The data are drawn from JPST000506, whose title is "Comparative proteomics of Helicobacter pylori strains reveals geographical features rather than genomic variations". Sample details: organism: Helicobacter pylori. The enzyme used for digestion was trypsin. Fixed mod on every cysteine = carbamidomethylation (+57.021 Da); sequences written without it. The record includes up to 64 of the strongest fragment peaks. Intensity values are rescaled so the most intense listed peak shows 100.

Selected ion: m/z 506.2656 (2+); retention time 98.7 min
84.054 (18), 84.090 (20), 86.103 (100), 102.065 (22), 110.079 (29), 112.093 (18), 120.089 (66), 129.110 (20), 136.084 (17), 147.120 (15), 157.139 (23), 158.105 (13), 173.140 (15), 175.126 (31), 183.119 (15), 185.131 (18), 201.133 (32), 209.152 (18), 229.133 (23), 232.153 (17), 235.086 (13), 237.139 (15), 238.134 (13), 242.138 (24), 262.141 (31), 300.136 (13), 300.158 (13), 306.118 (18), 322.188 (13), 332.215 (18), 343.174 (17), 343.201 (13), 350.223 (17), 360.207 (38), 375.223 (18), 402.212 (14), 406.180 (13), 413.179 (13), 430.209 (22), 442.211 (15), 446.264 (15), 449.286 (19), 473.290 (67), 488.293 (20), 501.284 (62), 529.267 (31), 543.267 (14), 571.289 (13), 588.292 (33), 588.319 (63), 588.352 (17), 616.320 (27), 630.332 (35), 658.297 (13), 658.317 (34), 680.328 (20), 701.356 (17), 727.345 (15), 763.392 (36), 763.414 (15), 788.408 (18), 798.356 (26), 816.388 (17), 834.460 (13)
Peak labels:
262.141	y2 +DK
375.223	y3 +I
446.264	y4 +A
680.328	y6 +SM[Oxidation]
185.131	b2 +LA
Call: LAFSM[Oxidation]AIDK
Estimated confidence: 90%
Other possibilities: -
Mods: oxidation on M5
Elemental formula: C45H74N10O14S
Intensity explained: 7%
Bonds covered: 5 of 8
Precursor neutral mass: 1010.517 Da
Probable co-eluting peptide: DRTGVEASLDIQGR, 3+, precursor 506.27. Ions: b4 430.209, y4 473.290, b6 658.317, b8 816.388